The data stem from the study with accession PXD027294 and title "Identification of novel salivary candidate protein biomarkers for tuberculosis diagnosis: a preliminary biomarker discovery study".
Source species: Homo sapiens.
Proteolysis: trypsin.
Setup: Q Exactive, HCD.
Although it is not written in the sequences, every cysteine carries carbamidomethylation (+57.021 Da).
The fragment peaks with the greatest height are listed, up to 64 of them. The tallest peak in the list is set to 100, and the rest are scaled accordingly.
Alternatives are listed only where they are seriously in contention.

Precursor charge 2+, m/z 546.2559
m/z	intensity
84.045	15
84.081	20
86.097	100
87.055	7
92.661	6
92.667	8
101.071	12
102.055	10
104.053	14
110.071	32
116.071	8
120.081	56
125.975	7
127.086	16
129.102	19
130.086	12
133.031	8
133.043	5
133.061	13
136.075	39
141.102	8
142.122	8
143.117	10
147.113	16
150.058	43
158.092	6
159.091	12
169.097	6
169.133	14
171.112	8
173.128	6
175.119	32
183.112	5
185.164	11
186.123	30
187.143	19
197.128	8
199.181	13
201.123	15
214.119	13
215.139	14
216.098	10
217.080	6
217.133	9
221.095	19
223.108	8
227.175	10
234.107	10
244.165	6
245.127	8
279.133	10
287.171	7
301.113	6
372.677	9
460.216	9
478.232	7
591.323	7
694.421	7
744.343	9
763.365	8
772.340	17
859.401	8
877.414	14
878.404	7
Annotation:
mz,ion
150.058,y1 +M
221.095,y2 +A
772.340,b7
104.053,M immonium
110.071,H immonium
136.075,Y immonium
Proposed sequence: YMHSGPVVAM (prob. 60%)